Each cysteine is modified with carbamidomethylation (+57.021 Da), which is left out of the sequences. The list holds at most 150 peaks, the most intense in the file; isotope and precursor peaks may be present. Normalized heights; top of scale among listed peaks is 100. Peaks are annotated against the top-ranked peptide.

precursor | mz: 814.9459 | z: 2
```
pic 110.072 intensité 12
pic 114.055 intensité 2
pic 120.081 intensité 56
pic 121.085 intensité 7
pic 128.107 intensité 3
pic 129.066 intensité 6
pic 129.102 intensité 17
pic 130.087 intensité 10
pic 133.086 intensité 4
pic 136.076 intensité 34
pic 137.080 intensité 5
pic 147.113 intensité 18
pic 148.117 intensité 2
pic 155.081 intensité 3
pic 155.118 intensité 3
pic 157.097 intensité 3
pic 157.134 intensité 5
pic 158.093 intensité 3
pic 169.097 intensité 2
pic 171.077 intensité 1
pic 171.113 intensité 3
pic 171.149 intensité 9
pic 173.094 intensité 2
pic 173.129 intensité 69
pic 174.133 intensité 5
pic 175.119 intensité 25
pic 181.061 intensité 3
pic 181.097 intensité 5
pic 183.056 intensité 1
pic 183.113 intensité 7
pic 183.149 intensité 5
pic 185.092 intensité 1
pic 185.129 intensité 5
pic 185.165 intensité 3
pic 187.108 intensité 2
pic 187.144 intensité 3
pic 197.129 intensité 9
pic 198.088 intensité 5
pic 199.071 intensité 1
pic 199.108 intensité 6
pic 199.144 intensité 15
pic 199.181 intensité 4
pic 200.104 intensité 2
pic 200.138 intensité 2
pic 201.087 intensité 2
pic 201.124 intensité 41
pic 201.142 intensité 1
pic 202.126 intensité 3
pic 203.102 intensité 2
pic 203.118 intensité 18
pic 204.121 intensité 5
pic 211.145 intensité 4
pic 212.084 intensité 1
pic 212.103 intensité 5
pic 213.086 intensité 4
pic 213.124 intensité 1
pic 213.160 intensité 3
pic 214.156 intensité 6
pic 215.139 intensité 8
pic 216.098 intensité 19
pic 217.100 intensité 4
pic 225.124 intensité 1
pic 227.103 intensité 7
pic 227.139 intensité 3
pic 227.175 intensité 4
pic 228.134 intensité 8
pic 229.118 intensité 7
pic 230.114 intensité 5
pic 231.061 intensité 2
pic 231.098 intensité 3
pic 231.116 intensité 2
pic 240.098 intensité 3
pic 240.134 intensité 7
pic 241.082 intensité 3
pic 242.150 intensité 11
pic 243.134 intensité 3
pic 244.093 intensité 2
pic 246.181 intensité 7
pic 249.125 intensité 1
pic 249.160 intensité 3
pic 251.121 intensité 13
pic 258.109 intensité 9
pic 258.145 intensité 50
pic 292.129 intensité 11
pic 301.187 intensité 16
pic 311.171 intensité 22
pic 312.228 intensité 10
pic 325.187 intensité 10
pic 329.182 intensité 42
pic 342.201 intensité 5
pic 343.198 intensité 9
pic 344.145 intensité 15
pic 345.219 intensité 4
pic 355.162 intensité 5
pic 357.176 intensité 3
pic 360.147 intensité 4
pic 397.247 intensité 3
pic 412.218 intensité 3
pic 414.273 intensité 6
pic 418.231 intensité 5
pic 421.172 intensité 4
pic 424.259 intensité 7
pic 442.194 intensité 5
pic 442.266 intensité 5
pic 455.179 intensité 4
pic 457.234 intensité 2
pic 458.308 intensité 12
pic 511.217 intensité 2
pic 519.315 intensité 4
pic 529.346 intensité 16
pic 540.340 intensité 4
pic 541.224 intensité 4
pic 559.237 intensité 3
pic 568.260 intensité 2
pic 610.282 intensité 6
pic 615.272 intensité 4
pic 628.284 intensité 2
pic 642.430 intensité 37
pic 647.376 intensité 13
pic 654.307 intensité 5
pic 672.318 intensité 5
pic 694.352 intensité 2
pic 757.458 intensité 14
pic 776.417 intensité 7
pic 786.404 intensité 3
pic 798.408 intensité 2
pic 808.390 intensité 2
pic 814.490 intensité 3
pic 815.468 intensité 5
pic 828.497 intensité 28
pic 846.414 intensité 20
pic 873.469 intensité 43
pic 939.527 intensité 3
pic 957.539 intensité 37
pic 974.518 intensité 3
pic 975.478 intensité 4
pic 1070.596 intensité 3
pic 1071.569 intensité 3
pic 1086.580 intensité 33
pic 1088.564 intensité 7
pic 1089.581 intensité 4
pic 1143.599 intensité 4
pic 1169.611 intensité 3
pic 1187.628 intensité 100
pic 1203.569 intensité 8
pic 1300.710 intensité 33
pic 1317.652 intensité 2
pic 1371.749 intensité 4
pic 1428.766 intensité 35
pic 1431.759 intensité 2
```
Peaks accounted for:
| m/z | ion |
|---|---|
| 175.119 | y1 |
| 458.308 | y4 |
| 529.346 | y5 |
| 642.430 | y6 |
| 757.458 | y7 |
| 828.497 | y8 |
| 957.539 | y9 |
| 1086.580 | y10 |
| 1187.628 | y11 |
| 1300.710 | y12 |
| 1371.749 | y13 |
| 1428.766 | y14 |
| 201.124 | b2 |
| 258.145 | b3 |
| 329.182 | b4 |
| 442.266 | b5 |
| 158.093 | y1-NH3 |
| 939.527 | y9-H2O |
| 1169.611 | y11-H2O |
| 183.113 | b2-H2O |
| 240.134 | b3-H2O |
| 311.171 | b4-H2O |
| 424.259 | b5-H2O |
| 173.129 | a2 |
| 301.187 | a4 |
| 414.273 | a5 |
| 129.066 | internal GA |
| 129.102 | internal VG-CO |
| 157.097 | internal VG |
| 157.134 | internal AI-CO |
| 171.113 | internal GL |
| 173.094 | internal EA-CO |
| 185.129 | internal AI |
| 187.144 | internal IT-CO |
| 197.129 | internal IT-H2O |
| 199.181 | internal LL-CO |
| 201.087 | internal EA |
| 203.102 | internal TE-CO |
| 213.086 | internal TE-H2O |
| 215.139 | internal IT |
| 227.175 | internal LL |
| 228.134 | internal VGA |
| 229.118 | internal DI |
| 231.098 | internal TE |
| 242.150 | internal GAI |
| 343.198 | internal GAIT |
| 357.176 | internal DIAG |
| 174.133 | a2 iso1 |
| 202.126 | b2 iso1 |
Sequence: TVGAITEEADIAGLLR, confident, 99%
Modified residues: none | Elemental formula: C70H121N19O25 | Precursor error: -0.5 ppm | Explained intensity: 56% | Backbone bonds with an ion: 12 of 15 | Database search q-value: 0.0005

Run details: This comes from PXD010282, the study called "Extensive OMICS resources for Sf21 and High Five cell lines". The study covers Spodoptera frugiperda and Trichoplusia ni. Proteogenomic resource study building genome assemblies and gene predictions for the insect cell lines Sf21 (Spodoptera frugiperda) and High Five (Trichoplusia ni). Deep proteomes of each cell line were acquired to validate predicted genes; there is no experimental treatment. Sample conditions: strain: Sf21; material: cells; extract: tryptic peptides, high pH reversed-phase prefractionated; method: MaxQuant Andromeda peak list, HCD FTMS. The sample was digested using trypsin. Fragment m/z values are singly charged equivalents where a charge could be assigned, and as recorded otherwise.